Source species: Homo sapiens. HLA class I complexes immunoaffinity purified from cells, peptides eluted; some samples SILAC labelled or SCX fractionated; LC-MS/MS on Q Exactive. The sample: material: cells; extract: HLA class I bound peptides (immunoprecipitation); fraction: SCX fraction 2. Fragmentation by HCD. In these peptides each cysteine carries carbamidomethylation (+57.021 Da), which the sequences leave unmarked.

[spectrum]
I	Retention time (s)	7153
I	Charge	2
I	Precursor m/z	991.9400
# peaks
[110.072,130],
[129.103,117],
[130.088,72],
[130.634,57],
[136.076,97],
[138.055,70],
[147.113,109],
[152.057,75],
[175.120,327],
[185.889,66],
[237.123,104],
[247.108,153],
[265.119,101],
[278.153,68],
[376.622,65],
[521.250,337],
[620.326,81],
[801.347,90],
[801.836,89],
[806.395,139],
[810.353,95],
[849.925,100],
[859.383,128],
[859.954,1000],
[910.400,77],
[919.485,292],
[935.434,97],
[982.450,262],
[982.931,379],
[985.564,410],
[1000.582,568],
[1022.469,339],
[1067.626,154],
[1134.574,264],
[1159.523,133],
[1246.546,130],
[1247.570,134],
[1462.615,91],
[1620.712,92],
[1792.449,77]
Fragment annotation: 110.072 is immonium H, 136.076 is immonium Y, 175.120 is y1, 237.123 is a2, 247.108 is b2-H2O, 265.119 is b2, 521.250 is y4, 620.326 is y5, 801.347 is y13-NH3²⁺, 806.395 is y6, 859.383 is y14²⁺, 935.434 is y7, 982.450 is precursor-H2O²⁺, 982.931 is precursor-NH3²⁺, 1022.469 is y8, 1159.523 is y9, 1246.546 is y10
Likeliest peptide: YTVQDESHSEWVSCVR selected as M+1 - fair, 75%; YTVQ[+0.9840]DESHSEWVSCVR - speculative, 10%
A deamidated peptide is hard to tell from a heavier isotope of the unmodified one.
Protein match: Small ribosomal subunit protein RACK1 (RACK1, P63244); Taxon: Homo sapiens; Precursor neutral mass: 1981.865 Da (M+1 peak)